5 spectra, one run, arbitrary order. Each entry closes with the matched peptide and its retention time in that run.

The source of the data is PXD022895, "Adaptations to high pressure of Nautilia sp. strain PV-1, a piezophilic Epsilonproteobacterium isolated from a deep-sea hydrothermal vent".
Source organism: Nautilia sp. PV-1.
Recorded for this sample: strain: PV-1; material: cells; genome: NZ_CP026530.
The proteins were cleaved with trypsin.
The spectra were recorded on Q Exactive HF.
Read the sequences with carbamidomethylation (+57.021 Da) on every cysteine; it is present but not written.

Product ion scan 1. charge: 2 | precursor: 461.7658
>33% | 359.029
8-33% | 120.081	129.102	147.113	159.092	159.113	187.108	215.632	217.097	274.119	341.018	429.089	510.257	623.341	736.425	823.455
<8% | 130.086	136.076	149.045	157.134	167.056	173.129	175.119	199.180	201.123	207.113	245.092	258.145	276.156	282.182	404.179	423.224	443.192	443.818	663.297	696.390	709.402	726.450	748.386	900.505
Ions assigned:
mz,ion
120.081,F immonium
129.102,y1-H2O
130.086,y1-NH3
147.113,y1
159.113,a2
187.108,b2
258.145,y2-H2O
276.156,y2
282.182,b3-H2O
423.224,y3
510.257,y4
623.341,y5
736.425,y6
823.455,y7
Proposed sequence: VSLISFEK - confident
RT: 103.0 min

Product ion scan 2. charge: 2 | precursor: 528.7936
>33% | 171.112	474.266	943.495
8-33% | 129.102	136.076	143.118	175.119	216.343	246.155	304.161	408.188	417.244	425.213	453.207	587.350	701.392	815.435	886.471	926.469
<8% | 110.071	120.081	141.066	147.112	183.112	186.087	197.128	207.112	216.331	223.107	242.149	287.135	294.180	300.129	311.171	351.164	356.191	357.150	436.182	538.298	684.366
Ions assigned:
mz,ion
143.118,a2
171.112,b2
175.119,y1
186.087,int. AN
242.149,b3
287.135,y2-NH3
294.180,y5++
300.129,int. ANN
304.161,y2
356.191,b4
357.150,int. GANN
417.244,y3
453.207,b5-NH3
474.266,y4
587.350,y5
684.366,y6-NH3
701.392,y6
815.435,y7
886.471,y8
926.469,y9-NH3
943.495,y9
Proposed sequence: IGANNIGIER - confident
RT: 59.1 min

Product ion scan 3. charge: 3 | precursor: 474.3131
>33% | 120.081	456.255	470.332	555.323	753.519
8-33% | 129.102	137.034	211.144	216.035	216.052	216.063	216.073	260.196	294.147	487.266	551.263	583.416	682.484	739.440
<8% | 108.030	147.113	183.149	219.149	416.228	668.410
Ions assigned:
mz,ion
129.102,y1-H2O
147.113,y1
183.149,int. LP-CO
211.144,int. LP
260.196,y2
456.255,b4
470.332,y4
555.323,b5
583.416,y5
668.410,b6
682.484,y6
739.440,b7
753.519,y7
Proposed sequence: RALDVIAVLPIIK - confident
RT: 139.8 min

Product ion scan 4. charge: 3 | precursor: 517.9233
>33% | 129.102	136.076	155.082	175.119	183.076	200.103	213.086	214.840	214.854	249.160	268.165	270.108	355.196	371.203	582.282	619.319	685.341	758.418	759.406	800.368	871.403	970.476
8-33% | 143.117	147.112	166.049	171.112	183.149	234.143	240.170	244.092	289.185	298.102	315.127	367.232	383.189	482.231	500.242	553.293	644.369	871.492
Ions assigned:
mz,ion
129.102,y1-H2O
143.117,int. GI-CO
147.112,y1
155.082,int. PG
171.112,int. GI
183.076,b2-NH3
200.103,b2
213.086,int. DP
234.143,y2
244.092,int. QD
268.165,int. PGI
270.108,int. DPG
298.102,b3-NH3
315.127,b3
367.232,int. PGIV
371.203,y3
383.189,int. DPGI
482.231,y4-NH3
553.293,int. PGIVAD
582.282,b6
619.319,y11++
685.341,y5
800.368,y6
871.403,y7
970.476,y8
Proposed sequence: AQDPGIVADWQHSK - confident
RT: 73.4 min

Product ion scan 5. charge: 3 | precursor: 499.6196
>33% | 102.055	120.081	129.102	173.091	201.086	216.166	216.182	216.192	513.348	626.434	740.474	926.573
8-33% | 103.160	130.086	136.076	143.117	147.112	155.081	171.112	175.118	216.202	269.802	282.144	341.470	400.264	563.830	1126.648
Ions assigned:
mz,ion
102.055,E immonium
129.102,y1-H2O
130.086,y1-NH3
143.117,int. GI-CO
147.112,y1
171.112,int. GI
173.091,a2
201.086,b2
400.264,y3
513.348,y4
563.830,y10++
626.434,y5
740.474,y6
926.573,y8
1126.648,y10
Proposed sequence: AEGIEASVNIIRPK - confident
RT: 90.0 min